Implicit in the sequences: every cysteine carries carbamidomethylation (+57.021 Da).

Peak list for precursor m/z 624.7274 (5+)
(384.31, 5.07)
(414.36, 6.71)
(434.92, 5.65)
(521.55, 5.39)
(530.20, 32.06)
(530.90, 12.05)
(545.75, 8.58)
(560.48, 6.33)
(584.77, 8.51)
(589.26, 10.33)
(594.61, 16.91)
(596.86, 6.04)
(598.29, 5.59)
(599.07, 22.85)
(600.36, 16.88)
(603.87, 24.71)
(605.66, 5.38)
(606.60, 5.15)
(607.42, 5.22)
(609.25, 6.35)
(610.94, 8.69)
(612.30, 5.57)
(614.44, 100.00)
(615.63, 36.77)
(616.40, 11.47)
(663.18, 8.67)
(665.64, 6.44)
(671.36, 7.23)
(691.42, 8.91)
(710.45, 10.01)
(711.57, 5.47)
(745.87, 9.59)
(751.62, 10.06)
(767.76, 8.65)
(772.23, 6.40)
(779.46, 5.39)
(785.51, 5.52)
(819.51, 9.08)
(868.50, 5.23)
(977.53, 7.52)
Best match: QIVINGTVPHHEHSFSINLQTGPNINPR [strong]
Modified residues: none
Formula: C137H215N43O41
Monoisotopic mass: 3118.6061 Da
Error: -1.7 ppm
Cleavages seen: 5 of 27
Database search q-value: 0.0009
Observed mass: 3118.601 Da
Ion assignments: {"384.31": "y7^2", "434.92": "y8^2", "530.20": "b10^2", "599.07": "b11^2 or y16^3", "607.42": "b6-H2O", "612.30": "y11^2", "710.45": "y6", "711.57": "y6 M+1", "751.62": "b20^3", "868.50": "y8"}

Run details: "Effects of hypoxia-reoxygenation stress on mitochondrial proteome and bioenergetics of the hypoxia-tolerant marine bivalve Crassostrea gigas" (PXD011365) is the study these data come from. The sample is from Magallana gigas. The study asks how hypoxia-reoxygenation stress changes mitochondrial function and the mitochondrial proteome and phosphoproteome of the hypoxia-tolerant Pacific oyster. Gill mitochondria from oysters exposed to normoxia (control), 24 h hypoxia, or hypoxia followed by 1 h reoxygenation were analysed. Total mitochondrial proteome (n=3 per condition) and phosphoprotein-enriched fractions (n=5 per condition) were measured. Sample details: material: gill mitochondria; extract: phosphoprotein-enriched mitochondrial proteins. Protease used: trypsin. Fragmentation was carried out by CID. Fragments were measured at unit resolution, so match them within 0.5 m/z.